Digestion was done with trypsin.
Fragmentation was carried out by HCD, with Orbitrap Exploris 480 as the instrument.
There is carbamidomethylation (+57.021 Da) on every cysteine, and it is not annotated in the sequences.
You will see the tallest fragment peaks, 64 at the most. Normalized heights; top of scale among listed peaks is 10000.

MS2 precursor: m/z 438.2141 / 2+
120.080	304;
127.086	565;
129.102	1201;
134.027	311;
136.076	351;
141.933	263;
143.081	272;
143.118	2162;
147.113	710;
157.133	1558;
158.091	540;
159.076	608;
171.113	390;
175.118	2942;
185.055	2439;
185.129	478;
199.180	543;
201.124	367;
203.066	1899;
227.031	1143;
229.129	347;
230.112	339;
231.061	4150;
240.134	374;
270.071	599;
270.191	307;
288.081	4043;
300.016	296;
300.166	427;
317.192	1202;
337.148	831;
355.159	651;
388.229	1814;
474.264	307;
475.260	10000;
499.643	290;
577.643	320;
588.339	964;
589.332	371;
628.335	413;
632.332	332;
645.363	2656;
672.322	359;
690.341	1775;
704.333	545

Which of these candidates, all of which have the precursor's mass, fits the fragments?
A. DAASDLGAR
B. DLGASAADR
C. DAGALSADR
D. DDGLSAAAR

DDGLSAAAR, option D. The b and y ions that match come to 1 for A, 1 for B, 2 for C and 8 for D.

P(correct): 99%
Ions assigned:
143.081  int(AA)
143.118  int(GL-CO)
158.091  y1-NH3
159.076  int(SA)
171.113  int(GL)
175.118  y1
201.124  int(LS)
203.066  a2
229.129  y2-NH3
230.112  int(SAA)
231.061  b2
270.071  b3-H2O
288.081  b3
300.166  y3-NH3
317.192  y3
388.229  y4
475.260  y5
588.339  y6
628.335  y7-NH3
645.363  y7